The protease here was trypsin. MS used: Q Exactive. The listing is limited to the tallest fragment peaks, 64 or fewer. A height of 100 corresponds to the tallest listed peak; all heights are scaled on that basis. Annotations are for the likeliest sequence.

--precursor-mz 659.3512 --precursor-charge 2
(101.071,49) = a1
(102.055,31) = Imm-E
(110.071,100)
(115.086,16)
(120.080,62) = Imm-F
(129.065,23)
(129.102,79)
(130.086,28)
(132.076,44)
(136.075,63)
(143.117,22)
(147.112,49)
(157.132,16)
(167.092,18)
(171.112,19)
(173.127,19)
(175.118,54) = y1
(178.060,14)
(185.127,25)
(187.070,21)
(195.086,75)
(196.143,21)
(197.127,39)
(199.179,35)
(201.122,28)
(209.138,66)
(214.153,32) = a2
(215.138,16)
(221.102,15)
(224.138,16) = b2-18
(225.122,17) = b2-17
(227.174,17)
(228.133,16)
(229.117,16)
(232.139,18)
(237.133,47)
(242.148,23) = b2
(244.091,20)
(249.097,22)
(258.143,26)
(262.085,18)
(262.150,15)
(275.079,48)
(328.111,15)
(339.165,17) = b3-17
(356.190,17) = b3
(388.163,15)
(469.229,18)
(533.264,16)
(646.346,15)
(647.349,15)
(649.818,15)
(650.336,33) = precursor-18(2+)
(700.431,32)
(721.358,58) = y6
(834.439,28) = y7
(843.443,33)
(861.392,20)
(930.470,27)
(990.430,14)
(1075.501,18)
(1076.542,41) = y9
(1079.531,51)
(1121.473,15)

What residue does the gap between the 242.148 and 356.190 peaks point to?
The gap comes to 114.042. The residue that fits is asparagine (N), residue mass 114.043.

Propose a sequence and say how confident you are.
QLNQIAQEAFR
Estimated confidence: near certain, 99%

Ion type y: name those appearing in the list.
y1, y6, y7 and y9.